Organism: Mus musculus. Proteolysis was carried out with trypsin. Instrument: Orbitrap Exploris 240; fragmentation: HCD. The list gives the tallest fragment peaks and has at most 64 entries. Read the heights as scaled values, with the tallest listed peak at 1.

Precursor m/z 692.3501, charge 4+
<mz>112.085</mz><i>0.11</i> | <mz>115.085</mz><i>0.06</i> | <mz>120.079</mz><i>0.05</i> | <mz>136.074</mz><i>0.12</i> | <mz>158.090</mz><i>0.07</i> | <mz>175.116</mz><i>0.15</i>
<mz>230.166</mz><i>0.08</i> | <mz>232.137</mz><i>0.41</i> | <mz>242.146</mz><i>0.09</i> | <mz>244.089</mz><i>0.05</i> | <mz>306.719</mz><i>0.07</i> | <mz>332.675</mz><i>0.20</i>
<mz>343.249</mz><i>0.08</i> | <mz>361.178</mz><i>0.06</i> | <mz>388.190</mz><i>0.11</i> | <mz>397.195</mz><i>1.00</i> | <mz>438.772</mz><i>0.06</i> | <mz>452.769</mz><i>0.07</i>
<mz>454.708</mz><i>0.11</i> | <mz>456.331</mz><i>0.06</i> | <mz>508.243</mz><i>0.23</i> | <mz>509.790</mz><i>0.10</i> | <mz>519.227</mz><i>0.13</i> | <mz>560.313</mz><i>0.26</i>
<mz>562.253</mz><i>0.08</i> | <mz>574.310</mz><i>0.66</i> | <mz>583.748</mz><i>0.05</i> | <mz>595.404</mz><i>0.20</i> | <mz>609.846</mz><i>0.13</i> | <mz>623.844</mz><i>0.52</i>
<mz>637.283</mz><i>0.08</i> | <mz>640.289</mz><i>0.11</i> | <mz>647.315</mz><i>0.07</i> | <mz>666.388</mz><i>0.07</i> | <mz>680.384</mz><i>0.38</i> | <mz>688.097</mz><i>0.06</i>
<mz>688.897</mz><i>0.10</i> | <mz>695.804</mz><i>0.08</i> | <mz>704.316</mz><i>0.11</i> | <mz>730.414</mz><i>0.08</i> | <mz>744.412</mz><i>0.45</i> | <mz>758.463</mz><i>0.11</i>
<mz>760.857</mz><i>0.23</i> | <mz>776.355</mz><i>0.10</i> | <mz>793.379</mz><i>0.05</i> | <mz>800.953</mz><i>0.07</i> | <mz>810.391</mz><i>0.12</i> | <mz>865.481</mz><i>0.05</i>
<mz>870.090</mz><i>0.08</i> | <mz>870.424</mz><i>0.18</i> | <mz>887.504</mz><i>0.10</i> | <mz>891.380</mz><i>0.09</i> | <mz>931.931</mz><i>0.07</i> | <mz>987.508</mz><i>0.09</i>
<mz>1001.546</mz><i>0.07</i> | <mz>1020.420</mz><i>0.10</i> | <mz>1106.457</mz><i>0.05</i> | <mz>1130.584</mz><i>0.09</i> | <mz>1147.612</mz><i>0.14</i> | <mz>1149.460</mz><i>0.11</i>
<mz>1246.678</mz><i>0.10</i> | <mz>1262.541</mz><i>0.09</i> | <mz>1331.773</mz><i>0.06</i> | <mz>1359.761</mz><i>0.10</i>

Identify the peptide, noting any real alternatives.
(+229.16)-ILRYENEVLQLEEDERFEGR
Reliability: 99%

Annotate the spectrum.
112.085 -> R-NH3 immonium; 120.079 -> F immonium; 136.074 -> Y immonium; 158.090 -> y1-NH3+; 175.116 -> y1+; 230.166 -> cleaved tag; 232.137 -> y2+; 242.146 -> int. LQ; 244.089 -> int. EN; 306.719 -> b3++; 332.675 -> y5++; 343.249 -> b1+; 361.178 -> y3+; 388.190 -> y6-H2O++; 397.195 -> y6++; 452.769 -> b5++; 454.708 -> y7++; 456.331 -> b2+; 508.243 -> y4+; 509.790 -> b6++; 519.227 -> y8++; 562.253 -> int. ERFE; 574.310 -> b7++; 583.748 -> y9++; 595.404 -> b3-NH3+; 623.844 -> b8++; 640.289 -> y10++; 647.315 -> y5-NH3+; 680.384 -> b9++; 688.097 -> precursor-NH3++++; 695.804 -> y11-NH3++; 704.316 -> y11++; 744.412 -> b10++; 758.463 -> b4-NH3+; 760.857 -> y12++; 776.355 -> y6-NH3+; 793.379 -> y6+; 800.953 -> b11++; 810.391 -> y13++; 865.481 -> b12++; 887.504 -> b5-NH3+; 891.380 -> y7-NH3+; 931.931 -> y15++; 987.508 -> b14++; 1001.546 -> b6-NH3+; 1020.420 -> y8-NH3+; 1130.584 -> b7-NH3+; 1147.612 -> b7+; 1149.460 -> y9-NH3+; 1246.678 -> b8+; 1262.541 -> y10-NH3+; 1331.773 -> a9+; 1359.761 -> b9+